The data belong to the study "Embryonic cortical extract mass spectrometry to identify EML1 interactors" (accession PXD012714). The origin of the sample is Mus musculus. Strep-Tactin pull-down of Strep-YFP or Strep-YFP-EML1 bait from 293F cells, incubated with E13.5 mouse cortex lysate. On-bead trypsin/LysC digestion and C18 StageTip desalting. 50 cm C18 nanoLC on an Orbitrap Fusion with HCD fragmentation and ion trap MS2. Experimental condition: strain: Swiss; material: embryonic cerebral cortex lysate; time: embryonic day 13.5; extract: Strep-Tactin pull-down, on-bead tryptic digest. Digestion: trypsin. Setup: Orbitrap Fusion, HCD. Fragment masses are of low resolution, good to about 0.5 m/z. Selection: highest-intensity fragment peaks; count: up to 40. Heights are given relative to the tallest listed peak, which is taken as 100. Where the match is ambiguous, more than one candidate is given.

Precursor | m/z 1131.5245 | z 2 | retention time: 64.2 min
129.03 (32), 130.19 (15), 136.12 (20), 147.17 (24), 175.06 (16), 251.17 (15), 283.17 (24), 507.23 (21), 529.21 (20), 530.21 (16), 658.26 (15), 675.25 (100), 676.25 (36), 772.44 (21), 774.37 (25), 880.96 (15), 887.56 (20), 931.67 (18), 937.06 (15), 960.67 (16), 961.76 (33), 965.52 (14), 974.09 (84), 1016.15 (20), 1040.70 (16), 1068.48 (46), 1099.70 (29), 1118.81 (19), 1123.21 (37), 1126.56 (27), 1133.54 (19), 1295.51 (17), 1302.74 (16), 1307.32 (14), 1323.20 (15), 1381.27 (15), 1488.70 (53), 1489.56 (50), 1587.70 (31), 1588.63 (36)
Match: [+42.0106]-TTSWSDRLQNAADVPANMDK (prob. 90%)
Modified residues: acetylation on the N-terminus
Elemental formula: C94H148N28O35S
Bond coverage: 5 of 19
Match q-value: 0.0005
Protein: Cytosolic purine 5'-nucleotidase (Nt5c2, Q3V1L4)
Measured neutral mass: 2261.034 Da
Fragment ions: {"y1-18": 129.03, "y1": 147.17, "y4": 507.23, "y6-17": 658.26, "y6": 675.25, "y6 iso1": 676.25, "y7": 774.37, "b11": 1302.74, "b13": 1488.70, "b13 iso1": 1489.56, "b14": 1587.70, "b14 iso1": 1588.63}